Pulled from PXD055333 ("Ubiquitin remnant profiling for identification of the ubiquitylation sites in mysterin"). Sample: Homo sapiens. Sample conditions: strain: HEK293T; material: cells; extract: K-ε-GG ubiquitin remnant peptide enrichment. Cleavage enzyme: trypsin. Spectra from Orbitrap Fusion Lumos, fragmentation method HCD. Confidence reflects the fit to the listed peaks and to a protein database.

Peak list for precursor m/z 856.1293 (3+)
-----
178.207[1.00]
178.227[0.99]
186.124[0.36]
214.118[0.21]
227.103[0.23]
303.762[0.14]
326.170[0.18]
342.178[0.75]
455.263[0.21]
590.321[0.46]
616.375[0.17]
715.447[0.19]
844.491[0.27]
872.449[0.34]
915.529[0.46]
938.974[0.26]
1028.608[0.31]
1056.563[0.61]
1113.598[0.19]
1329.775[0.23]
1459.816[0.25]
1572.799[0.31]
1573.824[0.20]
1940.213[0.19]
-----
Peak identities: y4 at 616.375; y5 +V at 715.447; y6 +E at 844.491; y7 +A at 915.529; y8 +L at 1028.608; y13 at 1572.799; y18++ at 1056.563; b2 +NV at 214.118; b3 +Q at 342.178; b4 +L at 455.263; a2 at 186.124; internal PE at 227.103; internal PEV at 326.170
Interpretation: NVQLPEVTINEETALAEVNLK(gg)K
Confidence: 0.85
Modified residues: a diglycine remnant of ubiquitin on K21
Matched intensity: 50%
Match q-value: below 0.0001
Protein: Exosome complex component RRP43 (EXOSC8, Q96B26)
Location: 162-183
Organism: Homo sapiens
Measured neutral mass: 2565.366 Da
Residues whose order the peaks leave open: N1-V2, P5-I9, N10-A14, N19-K22